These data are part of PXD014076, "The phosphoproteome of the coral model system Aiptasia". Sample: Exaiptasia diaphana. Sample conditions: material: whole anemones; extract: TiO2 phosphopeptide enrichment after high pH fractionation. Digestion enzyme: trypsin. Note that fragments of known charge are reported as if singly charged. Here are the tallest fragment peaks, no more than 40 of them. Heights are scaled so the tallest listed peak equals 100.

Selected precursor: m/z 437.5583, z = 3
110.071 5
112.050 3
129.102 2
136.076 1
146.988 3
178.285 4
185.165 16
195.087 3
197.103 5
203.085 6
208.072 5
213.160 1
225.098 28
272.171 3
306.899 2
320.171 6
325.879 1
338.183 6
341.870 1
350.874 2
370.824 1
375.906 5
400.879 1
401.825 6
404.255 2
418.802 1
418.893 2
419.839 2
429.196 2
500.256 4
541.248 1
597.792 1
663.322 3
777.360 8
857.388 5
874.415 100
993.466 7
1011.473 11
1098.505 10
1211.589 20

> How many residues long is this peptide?
It contains 11 residues.

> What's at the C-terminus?
Arginine, R.

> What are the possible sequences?
#1 VISHPNYNNPR (99%)

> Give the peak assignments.
874.415: y_7 | 225.098: internal SH | 1211.589: y_10 | 185.165: a_2 | 1011.473: y_8 | 1098.505: y_9 | 777.360: y_6 | 320.171: internal ISH-H2O | 338.183: internal ISH | 857.388: y_7-NH3 | 110.071: immonium H | 197.103: internal SH-CO | 500.256: y_4 | 663.322: y_5 | 272.171: y_2 | 429.196: y_7-NH3(2+) | 213.160: b_2 | 541.248: y_9-NH3(2+) | 136.076: immonium Y

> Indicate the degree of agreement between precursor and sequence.
Since the calculated m/z is 437.5582, the error works out to +0.3 ppm.